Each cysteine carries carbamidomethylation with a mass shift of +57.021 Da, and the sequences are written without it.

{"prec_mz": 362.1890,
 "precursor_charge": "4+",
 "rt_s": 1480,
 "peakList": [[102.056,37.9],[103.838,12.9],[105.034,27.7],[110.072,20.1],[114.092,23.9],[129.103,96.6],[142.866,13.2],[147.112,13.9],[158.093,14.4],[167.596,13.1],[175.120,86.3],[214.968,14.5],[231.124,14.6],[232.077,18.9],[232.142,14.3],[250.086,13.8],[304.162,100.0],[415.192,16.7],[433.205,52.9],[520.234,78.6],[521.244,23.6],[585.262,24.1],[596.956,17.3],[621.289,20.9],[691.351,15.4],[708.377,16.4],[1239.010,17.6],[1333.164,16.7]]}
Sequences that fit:
* KGAREPSVTSEER: very likely
Mods: none
Theoretical neutral mass: 1444.7270 Da
Matched intensity: 51%
From protein: Fungal lipase-type domain-containing protein (LtaPh_3521900, A0A640KYU5)
Position in protein: 525-537
Peaks accounted for:
- Imm-E, 102.06
- y_1-NH3, 158.09
- y_1, 175.12
- y_2, 304.16
- y_3-H2O, 415.19
- y_3, 433.21
- y_4, 520.23
- y_5, 621.29
- b_7-H2O, 708.38

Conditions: The study's record names Leishmania tarentolae and Trypanosoma cruzi cruzi. enzyme=trypsin. Fragmentation by HCD; spectra measured on Q Exactive.